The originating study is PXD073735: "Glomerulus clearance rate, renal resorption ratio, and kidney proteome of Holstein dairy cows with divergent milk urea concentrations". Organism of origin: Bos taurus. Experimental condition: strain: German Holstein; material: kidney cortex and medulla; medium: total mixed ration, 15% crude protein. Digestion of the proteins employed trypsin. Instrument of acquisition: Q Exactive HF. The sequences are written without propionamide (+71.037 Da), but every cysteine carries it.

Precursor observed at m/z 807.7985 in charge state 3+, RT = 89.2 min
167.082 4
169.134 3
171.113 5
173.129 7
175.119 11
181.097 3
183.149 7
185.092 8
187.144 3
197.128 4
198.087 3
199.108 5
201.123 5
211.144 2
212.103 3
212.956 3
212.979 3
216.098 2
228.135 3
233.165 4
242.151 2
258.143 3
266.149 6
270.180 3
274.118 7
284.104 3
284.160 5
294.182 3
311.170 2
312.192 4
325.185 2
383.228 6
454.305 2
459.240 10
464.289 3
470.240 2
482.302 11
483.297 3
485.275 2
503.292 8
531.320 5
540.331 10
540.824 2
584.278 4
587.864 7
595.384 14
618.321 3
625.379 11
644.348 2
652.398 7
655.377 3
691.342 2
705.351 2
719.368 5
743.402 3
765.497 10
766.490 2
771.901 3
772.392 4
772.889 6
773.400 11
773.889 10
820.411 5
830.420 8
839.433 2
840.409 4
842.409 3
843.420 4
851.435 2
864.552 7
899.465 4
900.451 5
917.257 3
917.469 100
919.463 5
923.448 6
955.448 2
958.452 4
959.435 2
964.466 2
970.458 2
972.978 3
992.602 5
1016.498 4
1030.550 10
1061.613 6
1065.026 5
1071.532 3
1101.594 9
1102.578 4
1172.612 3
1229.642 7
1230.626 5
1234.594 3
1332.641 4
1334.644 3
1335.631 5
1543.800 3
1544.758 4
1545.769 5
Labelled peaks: y1 +R = 175.119 | y4 +LQS = 503.292 | y5 +D = 618.321 | y6 +T = 719.368 | y7 +T = 820.411 | y8 +P = 917.469 | y8 2+ = 459.240 | y9 +I = 1030.550 | y10 +A = 1101.594 | y11 +A = 1172.612 | y12 +G = 1229.642 | b2 +PT = 199.108 | b3 +L = 312.192 | b4 +A = 383.228 | b5 +V = 482.302 | b6 +I = 595.384 | b7 +G = 652.398 | b8 +L = 765.497 | b9 +V = 864.552 | b10 +Q = 992.602 | y4-H2O = 485.275 | y8-H2O = 899.465 | y8-NH3 = 900.451 | b2-H2O = 181.097 | b3-H2O = 294.182 | b5-H2O = 464.289 | a2 = 171.113 | a5 = 454.305 | int(SL-CO) = 173.129 | int(IP-CO) = 183.149 | int(QS-H2O) = 198.087 | int(SL) = 201.123 | int(IP) = 211.144 | int(QS) = 216.098 | int(VQ) = 228.135 | int(LQ) = 242.151 | int(SLG) = 258.143 | int(VIG) = 270.180
Match: PTLAVIGLVQSLGAAIPTTDLQSR (confidence 0.99)
Modifications: none
Matched intensity: 54%
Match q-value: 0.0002
Protein match: Flavin-containing monooxygenase 3 (FMO3, Q8HYJ9)
Position in protein: 364-387
Measured neutral mass: 2420.374 Da
Order not shown by the fragments: P1-T2, S11-L12, L21-S23